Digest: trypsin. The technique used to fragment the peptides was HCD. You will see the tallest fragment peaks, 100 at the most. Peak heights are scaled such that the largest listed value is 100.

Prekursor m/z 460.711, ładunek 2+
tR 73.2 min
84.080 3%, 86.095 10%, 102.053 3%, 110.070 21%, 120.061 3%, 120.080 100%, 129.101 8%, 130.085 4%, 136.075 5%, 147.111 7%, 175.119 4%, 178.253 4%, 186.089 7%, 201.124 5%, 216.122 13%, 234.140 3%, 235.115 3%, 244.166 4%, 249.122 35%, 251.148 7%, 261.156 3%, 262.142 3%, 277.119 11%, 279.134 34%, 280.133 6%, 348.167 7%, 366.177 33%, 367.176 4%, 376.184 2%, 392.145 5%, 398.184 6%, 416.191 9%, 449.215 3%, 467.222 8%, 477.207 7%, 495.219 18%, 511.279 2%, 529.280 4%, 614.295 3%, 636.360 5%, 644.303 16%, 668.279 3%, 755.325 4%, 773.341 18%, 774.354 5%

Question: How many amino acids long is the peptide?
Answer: 7 amino acid residues.

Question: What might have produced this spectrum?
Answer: FEDIHPY
Certainty: 98%

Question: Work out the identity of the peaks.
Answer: y2 +PY at 279.134, y3 +H at 416.191, y4 +I at 529.280, y5 +D at 644.303, y6 +E at 773.341, b2 +FE at 277.119, b3 +D at 392.145, y3-18 at 398.184, y6-18 at 755.325, a2 at 249.122, IH internal at 251.148, DIH internal at 366.177, EDIH internal at 495.219, immonium L/I at 86.095, immonium E at 102.053, immonium H at 110.070, immonium F at 120.080, immonium Y at 136.075